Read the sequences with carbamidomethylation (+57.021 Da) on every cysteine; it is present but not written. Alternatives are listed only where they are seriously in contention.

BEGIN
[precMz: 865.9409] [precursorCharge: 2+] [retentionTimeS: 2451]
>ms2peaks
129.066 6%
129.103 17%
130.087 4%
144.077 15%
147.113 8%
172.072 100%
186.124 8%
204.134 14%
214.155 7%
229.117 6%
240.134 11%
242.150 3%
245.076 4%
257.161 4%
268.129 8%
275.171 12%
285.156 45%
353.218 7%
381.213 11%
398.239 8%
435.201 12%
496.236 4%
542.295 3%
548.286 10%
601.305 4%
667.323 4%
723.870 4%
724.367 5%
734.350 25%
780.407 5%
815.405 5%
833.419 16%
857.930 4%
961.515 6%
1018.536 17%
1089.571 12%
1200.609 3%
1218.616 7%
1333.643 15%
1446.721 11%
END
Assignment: (+43.01)-QILDEAGKVGELCAGK - 99%
Elemental formula: C72H123N21O26S; Calculated monoisotopic mass: 1729.8669 Da; Protein: Vinculin (VCL, P18206); Location: 301-316; Residues whose order the peaks leave open: G10-E11
Fragment annotation:
- 172.072: b1
- 285.156: b2
- 734.350: y7
- 1018.536: y10
- 129.103: y1-H2O
- 833.419: y8
- 1333.643: y13
- 144.077: a1
- 204.134: y2
- 275.171: y3
- 435.201: y4
- 1089.571: y11
- 381.213: b3-NH3
- 1446.721: y14
- 548.286: y5
- 268.129: b2-NH3
- 147.113: y1
- 186.124: y2-H2O
- 398.239: b3
- 1218.616: y12
- 961.515: y9
- 129.066: int. AG
- 229.117: int. LD
- 780.407: y15++
- 815.405: y8-H2O
- 724.367: y14++ 13C
- 130.087: y1-NH3
- 667.323: y13++
- 257.161: a2
- 245.076: int. DE
- 496.236: b4-NH3
- 723.870: y14++
- 1200.609: y12-H2O

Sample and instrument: Taxon: Homo sapiens. Sample conditions: material: lung tissue; clinical group: lung squamous cell carcinoma tumor; method: label-free LC-MS/MS, Q Exactive, basic reversed-phase fractionation; fraction: bRPLC fraction 02. Proteins were subjected to digestion with trypsin. Fragmentation was carried out by HCD.